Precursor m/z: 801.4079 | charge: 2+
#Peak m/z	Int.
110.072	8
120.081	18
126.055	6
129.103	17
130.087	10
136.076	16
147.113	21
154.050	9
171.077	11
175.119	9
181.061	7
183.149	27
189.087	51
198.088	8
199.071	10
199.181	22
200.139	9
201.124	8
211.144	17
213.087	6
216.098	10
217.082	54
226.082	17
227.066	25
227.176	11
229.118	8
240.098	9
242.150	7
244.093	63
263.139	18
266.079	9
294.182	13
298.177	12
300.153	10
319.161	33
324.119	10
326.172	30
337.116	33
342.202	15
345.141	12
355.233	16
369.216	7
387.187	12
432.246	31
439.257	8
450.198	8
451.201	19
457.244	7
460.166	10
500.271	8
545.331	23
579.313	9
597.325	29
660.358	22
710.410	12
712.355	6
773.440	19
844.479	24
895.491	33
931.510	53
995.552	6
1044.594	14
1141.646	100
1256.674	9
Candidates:
1. SEEDPLSALDILGDK (probable)
PTMs: none; Theoretical neutral mass: 1600.7832 Da; Mass error: +11.3 ppm; Intensity explained: 60%; Backbone bonds with an ion: 12 of 14; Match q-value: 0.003; Peptide ends: one end was not made by the enzyme; Order taken from the database: S1-E2, G13-D14
Assigned peaks: 147.113 y1 +K, 319.161 y3 +GD, 432.246 y4 +L, 545.331 y5 +I, 660.358 y6 +D, 773.440 y7 +L, 844.479 y8 +A, 931.510 y9 +S, 1044.594 y10 +L, 1141.646 y11 +P, 1256.674 y12 +D, 217.082 b2 +SE, 129.103 y1-H2O, 130.087 y1-NH3, 199.071 b2-H2O, 189.087 a2, 183.149 internal-PL-CO, 199.181 internal-IL-CO, 201.124 internal-LS, 211.144 internal-PL, 213.087 internal-DP, 227.176 internal-IL, 229.118 internal-LD, 298.177 internal-PLS, 300.153 internal-ALD, 326.172 internal-DPL, 342.202 internal-LDI, 369.216 internal-PLSA, 387.187 internal-SALD, 597.325 internal-PLSALD

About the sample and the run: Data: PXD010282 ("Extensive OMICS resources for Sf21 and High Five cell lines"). The study covers Spodoptera frugiperda and Trichoplusia ni. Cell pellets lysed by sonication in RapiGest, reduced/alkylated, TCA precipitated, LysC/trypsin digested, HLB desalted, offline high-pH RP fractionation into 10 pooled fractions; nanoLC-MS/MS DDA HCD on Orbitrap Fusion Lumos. Recorded for this sample: strain: Sf21; material: cells; extract: tryptic peptides, high pH reversed-phase prefractionated; method: MaxQuant Andromeda peak list, HCD FTMS. Peptides were generated by digestion with trypsin. Processing: isotope clusters collapsed and converted to charge 1; other peaks left as measured.